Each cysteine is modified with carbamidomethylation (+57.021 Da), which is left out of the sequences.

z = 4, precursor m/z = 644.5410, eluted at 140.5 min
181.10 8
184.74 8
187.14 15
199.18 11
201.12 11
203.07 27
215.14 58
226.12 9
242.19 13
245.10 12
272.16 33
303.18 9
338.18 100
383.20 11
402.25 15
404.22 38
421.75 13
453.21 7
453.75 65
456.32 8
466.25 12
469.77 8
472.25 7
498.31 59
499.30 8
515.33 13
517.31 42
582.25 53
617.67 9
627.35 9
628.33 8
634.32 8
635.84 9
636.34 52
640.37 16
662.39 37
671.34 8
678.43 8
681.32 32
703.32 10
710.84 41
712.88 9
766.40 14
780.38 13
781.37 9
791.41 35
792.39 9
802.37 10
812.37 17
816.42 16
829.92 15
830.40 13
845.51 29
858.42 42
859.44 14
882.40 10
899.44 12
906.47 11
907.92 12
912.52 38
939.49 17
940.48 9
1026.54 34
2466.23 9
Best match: SDQSRLDSELKNM(ox)QDMVEDYR (confidence 0.90)
Modified residues: oxidation on M13; Formula: C103H167N31O42S2; Calculated monoisotopic mass: 2574.1326 Da; Mass error: +0.9 ppm; Bonds covered: 7 of 20; From protein: Keratin, type II cytoskeletal 1 (KRT1, P04264); Residues: 247-267; Taxon: Homo sapiens
Fragment ions:
ion	m/z
b2	203.07
y2	338.18
y3	453.21
y4	582.25
y5	681.32
b7	802.37
y6	812.37
b15 2+	882.40

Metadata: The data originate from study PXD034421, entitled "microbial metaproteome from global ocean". The material is from Escherichia coli. Marine planktonic community metaproteomes were collected from the Pacific, Atlantic and Southern Ocean across depths and three size fractions. The design compares size fractions and depth layers of the water column. Sample details: material: seawater plankton. Proteins were cut into peptides with trypsin. Tandem mass spectra were obtained on Q Exactive.